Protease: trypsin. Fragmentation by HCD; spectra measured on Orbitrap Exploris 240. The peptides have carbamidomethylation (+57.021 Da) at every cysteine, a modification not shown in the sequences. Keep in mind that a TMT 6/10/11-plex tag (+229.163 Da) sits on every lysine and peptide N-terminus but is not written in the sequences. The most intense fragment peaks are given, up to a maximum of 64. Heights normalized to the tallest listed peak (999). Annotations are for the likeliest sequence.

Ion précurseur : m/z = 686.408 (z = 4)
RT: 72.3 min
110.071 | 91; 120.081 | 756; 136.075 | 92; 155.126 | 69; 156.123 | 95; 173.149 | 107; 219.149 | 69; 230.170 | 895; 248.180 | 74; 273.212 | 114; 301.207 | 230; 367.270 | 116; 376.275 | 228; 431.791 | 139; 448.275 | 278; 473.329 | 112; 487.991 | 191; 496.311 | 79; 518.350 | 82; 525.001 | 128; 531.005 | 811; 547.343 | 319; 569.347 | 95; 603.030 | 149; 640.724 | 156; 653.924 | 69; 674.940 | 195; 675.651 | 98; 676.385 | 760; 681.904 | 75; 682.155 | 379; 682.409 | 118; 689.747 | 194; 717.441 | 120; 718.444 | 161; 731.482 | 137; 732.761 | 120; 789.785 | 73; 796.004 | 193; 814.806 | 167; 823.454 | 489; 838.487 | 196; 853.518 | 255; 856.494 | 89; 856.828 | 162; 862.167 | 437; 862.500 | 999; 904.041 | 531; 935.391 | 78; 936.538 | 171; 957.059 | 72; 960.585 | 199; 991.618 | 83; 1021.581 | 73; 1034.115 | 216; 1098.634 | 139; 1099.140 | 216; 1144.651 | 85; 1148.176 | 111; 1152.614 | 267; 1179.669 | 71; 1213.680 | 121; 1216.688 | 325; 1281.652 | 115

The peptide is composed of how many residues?
15 residues long.

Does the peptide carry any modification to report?
No, none.

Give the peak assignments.
y1 +K: 376.275
y2²⁺ +K: 367.270
y3²⁺ +E: 431.791
y4 +E: 991.618
y4²⁺: 496.311
y5²⁺ +K: 674.940
y6²⁺ +I: 731.482
y6³⁺: 487.991
y7²⁺ +E: 796.004
y7³⁺: 531.005
y8²⁺ +D: 853.518
y8³⁺: 569.347
y9²⁺ +T: 904.041
y9³⁺: 603.030
y10²⁺ +L: 960.585
y10³⁺: 640.724
y11²⁺ +F: 1034.115
y11³⁺: 689.747
y12²⁺ +E: 1098.634
y12³⁺: 732.761
y13²⁺ +V: 1148.176
y14³⁺ +F: 814.806
b1 +A: 301.207
b2 +F: 448.275
b3 +V: 547.343
b4 +E: 676.385
b5 +F: 823.454
b6 +L: 936.538
b8 +TD: 1152.614
b9 +E: 1281.652
b14³⁺: 789.785
a1: 273.212
p-H2O⁴⁺: 681.904
p-NH3⁴⁺: 682.155
F immonium: 120.081
tag ion: 230.170
p-NH3⁴⁺ iso1: 682.409
y12²⁺ iso1: 1099.140

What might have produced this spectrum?
AFVEFLTDEIKEEKK
Match confidence: high
Alternative assignments: none found

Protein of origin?
Complement component 1 Q subcomponent-binding protein, mitochondrial (C1qbp, O35658), residues 78 to 92.

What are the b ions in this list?
b1, b2, b3, b4, b5, b6, b8, b9 and b14.

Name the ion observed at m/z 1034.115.
Ion y11²⁺ is the peak at m/z 1034.115: the last 11 residues (FLTDEIKEEKK), charge 2+.

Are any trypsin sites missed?
The peptide has 2, after K11 and K14.